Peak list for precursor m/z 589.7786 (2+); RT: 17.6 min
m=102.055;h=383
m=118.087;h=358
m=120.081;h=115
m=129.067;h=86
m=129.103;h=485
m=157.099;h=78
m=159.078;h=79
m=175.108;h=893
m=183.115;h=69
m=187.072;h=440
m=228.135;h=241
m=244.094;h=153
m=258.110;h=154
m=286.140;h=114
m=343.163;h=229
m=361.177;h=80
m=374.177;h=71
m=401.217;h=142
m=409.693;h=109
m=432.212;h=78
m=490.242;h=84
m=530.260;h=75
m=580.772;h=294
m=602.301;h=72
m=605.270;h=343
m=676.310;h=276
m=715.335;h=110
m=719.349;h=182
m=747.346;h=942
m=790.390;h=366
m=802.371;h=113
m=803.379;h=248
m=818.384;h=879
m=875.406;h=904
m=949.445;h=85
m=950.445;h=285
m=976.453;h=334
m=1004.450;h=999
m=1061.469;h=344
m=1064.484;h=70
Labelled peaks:
mz,ion
118.087,y1
175.108,y2
361.177,y4
432.212,y5
490.242,b4
605.270,b5
676.310,b6
747.346,b7
374.177,b7++
818.384,b8
409.693,b8++
875.406,b9
1004.450,b10
1061.469,b11
157.099,y2-H2O
286.140,y3-H2O
343.163,y4-H2O
719.349,a7
790.390,a8
976.453,a10
580.772,prec-H2O++
129.067,int AG
159.078,int DA-CO
187.072,int DA
244.094,int GEG
258.110,int DAA
102.055,immonium E
120.081,immonium F
Rank 1: GRFEDAAAGEGV
Estimated confidence: firm, 99%
Calculated monoisotopic mass: 1177.5364 Da | Mass error: +5.3 ppm | Bonds covered: 8 of 11 | Protein match: Asparaginase (C3Y92_17475, A0A4P6HQ78) | Residues: 155-166 | Neutral mass: 1177.543 Da
Looks chimeric with: LNFSNAEPER, charge 2, m/z 588.79; its peaks: b2 228.135, y3 401.217, y4 530.260, y7 802.371, y8 949.445

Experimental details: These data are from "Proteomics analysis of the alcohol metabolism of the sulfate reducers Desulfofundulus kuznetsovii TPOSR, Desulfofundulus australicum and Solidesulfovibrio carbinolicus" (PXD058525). Recorded for this sample: material: cells; genotype: wild type; treatment: electron donor: ethanol; dose: 20 mM; medium: sulfate basal medium with cobalt and vitamin B12; time: mid-exponential phase. Digestion of the proteins employed trypsin. Instrument: Orbitrap Exploris 480; fragmentation: HCD.